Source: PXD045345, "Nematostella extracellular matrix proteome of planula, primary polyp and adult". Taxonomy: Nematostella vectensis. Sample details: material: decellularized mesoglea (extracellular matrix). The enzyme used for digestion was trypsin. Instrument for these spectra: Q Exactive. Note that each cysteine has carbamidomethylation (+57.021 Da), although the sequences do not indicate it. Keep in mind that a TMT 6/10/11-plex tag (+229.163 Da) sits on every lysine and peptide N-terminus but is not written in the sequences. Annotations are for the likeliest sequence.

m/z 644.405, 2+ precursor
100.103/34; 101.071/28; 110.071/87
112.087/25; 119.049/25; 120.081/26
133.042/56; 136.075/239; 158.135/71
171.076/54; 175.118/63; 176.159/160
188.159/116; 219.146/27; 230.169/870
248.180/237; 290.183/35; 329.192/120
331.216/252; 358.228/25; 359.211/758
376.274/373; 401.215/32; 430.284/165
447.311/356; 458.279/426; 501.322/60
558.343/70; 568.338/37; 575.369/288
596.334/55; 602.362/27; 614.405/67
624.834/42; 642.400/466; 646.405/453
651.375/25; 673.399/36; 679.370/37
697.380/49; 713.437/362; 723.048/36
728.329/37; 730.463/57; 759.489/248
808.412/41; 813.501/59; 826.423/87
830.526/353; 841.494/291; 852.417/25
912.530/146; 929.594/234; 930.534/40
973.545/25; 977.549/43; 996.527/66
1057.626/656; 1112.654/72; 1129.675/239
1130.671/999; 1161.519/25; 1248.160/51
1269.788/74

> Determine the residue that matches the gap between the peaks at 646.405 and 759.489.
The spacing of 113.084 matches leucine or isoleucine (L/I), whose residue mass is 113.084.

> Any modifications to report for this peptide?
No modification to report.

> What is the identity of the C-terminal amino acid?
Lysine, symbol K.

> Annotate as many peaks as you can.
y1 (376.274) | y2 (447.311) | y3 (575.369) | y4 (646.405) | y5 (759.489) | y6 (830.526) | y7 (929.594) | b1 (359.211) | b2 (458.279) | b4 (642.400) | b5 (713.437) | b6 (841.494) | b7 (912.530) | y3-NH3 (558.343) | y6-NH3 (813.501) | a1 (331.216) | a2 (430.284) | a3 (501.322) | a4 (614.405) | Imm-Q (101.071) | tag ion (230.169)

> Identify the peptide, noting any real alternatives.
- EVALAQAK	secure, 99%

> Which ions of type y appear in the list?
y1, y2, y3, y4, y5, y6 and y7.